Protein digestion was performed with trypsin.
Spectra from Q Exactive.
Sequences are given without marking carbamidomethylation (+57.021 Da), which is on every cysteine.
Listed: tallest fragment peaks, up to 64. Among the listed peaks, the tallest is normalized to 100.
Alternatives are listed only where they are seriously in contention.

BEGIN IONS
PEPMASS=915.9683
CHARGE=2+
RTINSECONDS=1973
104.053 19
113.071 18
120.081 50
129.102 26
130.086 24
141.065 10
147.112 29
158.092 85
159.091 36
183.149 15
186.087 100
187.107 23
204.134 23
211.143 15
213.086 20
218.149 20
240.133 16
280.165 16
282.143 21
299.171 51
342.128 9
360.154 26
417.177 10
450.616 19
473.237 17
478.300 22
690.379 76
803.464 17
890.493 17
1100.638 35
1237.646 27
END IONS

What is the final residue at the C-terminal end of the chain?
Lysine (K).

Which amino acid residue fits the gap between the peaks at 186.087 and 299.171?
A difference of 113.084 is observed; it matches leucine or isoleucine (L/I), residue mass 113.084.

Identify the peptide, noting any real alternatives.
NAIGMDEPLSLPDFLAK 99%

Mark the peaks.
y1 (147.112) | y2 (218.149) | y4 (478.300) | y6 (690.379) | y7 (803.464) | y8 (890.493) | y10 (1100.638) | b2 (186.087) | b3 (299.171) | y1-H2O (129.102) | y1-NH3 (130.086) | b3-NH3 (282.143) | a2 (158.092) | int PL-CO (183.149) | int PL (211.143) | int PD (213.086) | int DEP (342.128) | int PDF (360.154) | int IGMD (417.177) | int LPDF (473.237) | immonium M (104.053) | immonium F (120.081)

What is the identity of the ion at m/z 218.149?
The peak at m/z 218.149 is the ion y2, which here means the last 2 residues (AK), charge 1+.

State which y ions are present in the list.
y1, y2, y4, y6, y7, y8 and y10.

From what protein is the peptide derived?
Adenosine deaminase (ADA, A0A9L0SKI6), residues 48 to 64.

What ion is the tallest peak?
m/z 186.087, ion b2, the first 2 residues (NA), charge 1+.